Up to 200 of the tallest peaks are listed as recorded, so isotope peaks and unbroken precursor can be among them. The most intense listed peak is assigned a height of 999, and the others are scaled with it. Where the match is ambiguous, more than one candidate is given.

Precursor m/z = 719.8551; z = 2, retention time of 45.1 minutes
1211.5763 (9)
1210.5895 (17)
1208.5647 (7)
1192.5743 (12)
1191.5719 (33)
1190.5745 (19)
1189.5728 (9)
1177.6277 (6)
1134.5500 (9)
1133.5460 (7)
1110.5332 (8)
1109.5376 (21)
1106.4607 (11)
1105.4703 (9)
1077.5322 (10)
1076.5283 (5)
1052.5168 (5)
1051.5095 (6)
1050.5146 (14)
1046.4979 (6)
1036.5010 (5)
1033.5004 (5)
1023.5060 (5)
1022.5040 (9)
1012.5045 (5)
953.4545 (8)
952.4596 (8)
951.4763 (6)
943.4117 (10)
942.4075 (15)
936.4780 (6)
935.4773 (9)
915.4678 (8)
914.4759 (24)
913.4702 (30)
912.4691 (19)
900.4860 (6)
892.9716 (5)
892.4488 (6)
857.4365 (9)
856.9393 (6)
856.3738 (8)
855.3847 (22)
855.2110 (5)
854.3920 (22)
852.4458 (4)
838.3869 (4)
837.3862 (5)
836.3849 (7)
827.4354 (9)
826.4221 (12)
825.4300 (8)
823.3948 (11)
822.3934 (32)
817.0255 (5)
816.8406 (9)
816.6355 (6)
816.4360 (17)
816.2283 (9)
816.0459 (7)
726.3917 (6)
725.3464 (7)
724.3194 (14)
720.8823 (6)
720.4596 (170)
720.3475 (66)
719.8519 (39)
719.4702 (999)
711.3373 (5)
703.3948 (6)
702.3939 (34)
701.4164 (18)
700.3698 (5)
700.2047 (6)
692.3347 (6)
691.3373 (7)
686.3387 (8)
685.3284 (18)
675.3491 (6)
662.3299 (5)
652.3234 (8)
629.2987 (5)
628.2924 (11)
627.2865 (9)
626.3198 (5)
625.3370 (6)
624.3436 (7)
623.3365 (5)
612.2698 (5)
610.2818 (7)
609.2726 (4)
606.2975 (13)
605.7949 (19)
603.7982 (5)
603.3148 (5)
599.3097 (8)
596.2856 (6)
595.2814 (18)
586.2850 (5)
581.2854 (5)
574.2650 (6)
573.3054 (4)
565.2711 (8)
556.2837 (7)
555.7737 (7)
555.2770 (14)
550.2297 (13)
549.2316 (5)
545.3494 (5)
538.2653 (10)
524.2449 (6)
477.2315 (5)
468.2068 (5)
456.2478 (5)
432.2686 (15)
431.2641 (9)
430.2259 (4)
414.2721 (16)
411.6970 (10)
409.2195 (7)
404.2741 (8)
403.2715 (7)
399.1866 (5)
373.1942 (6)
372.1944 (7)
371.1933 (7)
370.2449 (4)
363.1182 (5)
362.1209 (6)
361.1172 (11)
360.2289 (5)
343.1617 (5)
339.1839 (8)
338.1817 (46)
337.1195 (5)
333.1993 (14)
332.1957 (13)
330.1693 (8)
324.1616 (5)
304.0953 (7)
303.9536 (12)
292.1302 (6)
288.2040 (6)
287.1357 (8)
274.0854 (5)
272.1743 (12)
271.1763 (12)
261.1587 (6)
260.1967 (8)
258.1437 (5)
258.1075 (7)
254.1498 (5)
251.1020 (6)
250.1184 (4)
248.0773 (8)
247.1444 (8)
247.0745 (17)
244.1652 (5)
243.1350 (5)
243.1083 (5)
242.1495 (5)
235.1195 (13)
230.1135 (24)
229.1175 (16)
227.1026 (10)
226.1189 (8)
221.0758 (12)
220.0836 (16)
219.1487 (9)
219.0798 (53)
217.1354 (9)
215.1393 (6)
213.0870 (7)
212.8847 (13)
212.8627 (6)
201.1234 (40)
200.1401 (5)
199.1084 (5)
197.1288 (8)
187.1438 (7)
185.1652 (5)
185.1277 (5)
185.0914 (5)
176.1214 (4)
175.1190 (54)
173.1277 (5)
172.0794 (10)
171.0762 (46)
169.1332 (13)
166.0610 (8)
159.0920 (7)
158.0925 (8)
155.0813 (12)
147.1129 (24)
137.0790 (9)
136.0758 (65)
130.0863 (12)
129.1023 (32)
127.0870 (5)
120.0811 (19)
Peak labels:
ion	m/z
y1	175.1190
y2	338.1817
y3	409.2195
y4	538.2653
y5	685.3284
y6	822.3934
y6 2+	411.6970
y7	935.4773
y8	1022.5040
y9	1109.5376
y9 2+	555.2770
y10	1210.5895
y10 2+	605.7949
y11 2+	662.3299
b2	229.1175
b3	330.1693
y1-NH3	158.0925
b4-H2O	399.1866
b6-H2O	599.3097
a2	201.1234
prec-NH3 2+	711.3373
prec 2+	719.8519
imm. F	120.0811
imm. Y	136.0758
imm. Y M+1	137.0790
y1 M+1	176.1214
y2 M+1	339.1839
y9 2+ M+1	555.7737
y10 2+ M+1	606.2975
prec 2+ M+1	720.3475
y6 M+1	823.3948
y7 M+1	936.4780
y8 M+1	1023.5060
y9 M+1	1110.5332
First choice: DITSSIHFEAYR
Confidence: firm, 99%
Modifications: none | Chemical formula: C64H95N17O21 | Calculated monoisotopic mass: 1437.6888 Da | Intensity explained: 19% | Bond coverage: 11 of 11 | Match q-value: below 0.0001 | Protein match: Septin-9 (SEPTIN9, Q9UHD8)
Probably co-isolated: DMGGYSTTTDFIK, charge 2, m/z 718.33; its peaks: y1 147.1129, b2 247.0745, y2 260.1967, b3 304.0953, b4 361.1172, y5 623.3365, y7 825.4300, y8 912.4691, y11 1189.5728

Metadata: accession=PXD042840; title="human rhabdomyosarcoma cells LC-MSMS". The sample under study is from Homo sapiens. The sample: run type: blank. Proteolytic enzyme: trypsin. The measurements used Q Exactive HF as the mass spectrometer and HCD for fragmentation.